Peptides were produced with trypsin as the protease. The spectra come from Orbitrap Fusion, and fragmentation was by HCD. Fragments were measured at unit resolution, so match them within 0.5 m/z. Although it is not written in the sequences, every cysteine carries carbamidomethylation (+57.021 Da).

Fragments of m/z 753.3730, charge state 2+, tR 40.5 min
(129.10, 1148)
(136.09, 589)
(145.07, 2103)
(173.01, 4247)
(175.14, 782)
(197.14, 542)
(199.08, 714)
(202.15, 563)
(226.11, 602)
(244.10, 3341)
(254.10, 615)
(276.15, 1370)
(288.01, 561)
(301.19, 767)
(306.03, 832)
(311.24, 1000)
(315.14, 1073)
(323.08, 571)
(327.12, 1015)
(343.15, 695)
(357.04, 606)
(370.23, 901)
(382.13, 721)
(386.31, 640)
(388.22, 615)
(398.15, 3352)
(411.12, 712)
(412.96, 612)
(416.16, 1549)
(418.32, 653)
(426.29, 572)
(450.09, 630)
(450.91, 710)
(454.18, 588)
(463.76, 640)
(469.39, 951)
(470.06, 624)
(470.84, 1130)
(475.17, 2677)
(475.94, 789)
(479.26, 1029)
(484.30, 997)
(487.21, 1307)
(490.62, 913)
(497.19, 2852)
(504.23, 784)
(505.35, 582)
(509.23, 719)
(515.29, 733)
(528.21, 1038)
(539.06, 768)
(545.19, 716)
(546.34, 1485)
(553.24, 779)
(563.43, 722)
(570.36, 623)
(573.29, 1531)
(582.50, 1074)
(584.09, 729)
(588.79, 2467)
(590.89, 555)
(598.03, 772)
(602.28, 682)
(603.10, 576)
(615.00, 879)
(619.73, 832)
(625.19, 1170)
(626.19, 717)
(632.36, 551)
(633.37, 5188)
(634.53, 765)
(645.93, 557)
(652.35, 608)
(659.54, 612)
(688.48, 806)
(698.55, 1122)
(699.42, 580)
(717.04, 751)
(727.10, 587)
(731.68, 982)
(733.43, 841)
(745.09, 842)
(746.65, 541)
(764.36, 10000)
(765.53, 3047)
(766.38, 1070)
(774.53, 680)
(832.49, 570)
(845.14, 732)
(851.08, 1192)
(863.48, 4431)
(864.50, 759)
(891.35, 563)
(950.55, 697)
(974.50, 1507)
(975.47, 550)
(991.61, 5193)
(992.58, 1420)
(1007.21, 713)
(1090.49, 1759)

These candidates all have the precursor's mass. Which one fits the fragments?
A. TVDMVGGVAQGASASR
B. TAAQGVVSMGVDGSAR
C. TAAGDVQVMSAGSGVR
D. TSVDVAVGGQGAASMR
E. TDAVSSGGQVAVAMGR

Best fit: C

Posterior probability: 0.99
Fragment annotation: 175.14 [y1], 418.32 [y4], 475.17 [y5], 546.34 [y6], 633.37 [y7], 764.36 [y8], 863.48 [y9], 991.61 [y10], 1090.49 [y11], 173.01 [b2], 244.10 [b3], 301.19 [b4], 416.16 [b5], 515.29 [b6], 528.21 [y6-H2O], 974.50 [y10-NH3], 226.11 [b3-H2O], 398.15 [b5-H2O], 497.19 [b6-H2O], 625.19 [b7-H2O], 145.07 [a2], 388.22 [a5], 487.21 [a6], 634.53 [y7 13C], 765.53 [y8 13C], 864.50 [y9 13C], 975.47 [y10-NH3 13C], 992.58 [y10 13C]